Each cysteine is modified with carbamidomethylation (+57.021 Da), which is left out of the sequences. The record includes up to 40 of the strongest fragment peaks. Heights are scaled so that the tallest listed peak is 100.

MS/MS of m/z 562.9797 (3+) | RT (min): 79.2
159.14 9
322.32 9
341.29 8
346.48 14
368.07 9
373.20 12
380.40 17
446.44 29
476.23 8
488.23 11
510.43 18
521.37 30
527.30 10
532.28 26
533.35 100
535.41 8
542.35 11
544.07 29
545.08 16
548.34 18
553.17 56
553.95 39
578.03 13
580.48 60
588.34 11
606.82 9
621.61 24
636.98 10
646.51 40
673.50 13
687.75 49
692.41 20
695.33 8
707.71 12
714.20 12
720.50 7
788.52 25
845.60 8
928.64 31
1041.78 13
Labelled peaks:
| m/z | ion |
|---|---|
| 446.44 | y4 |
| 533.35 | y5 |
| 646.51 | y6 |
| 380.40 | y7(2+) |
| 532.28 | y10(2+) |
| 580.48 | y11(2+) |
| 673.50 | y12(2+) |
| 928.64 | b8 |
| 1041.78 | b9 |
| 521.37 | b9(2+) |
| 578.03 | b10(2+) |
| 621.61 | b11(2+) |
| 707.71 | b13(2+) |
| 714.20 | y13-H2O(2+) |
| 510.43 | b4-H2O |
| 159.14 | imm(W) |
Proposed sequence: EIVWPGFVLISN(+0.98)GVR
Chance of being right: 0.95
PTMs: deamidation on N12
Precursor mass error: +1.9 ppm
Share of listed intensity explained: 52%
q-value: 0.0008
Protein: Large ribosomal subunit protein uL15/eL18 domain-containing protein (Tb05.6E7.1030, Q57U68)
Taxon: Trypanosoma brucei

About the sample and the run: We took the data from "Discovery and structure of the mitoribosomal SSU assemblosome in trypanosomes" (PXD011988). Sample from Trypanosoma brucei brucei TREU927. Sample details: strain: TREU927; material: affinity-purified mitoribosomal small subunit assembly intermediate. Protein digestion was performed with trypsin. The spectra were recorded on LTQ Orbitrap Elite. Fragment m/z values are accurate only to about 0.5.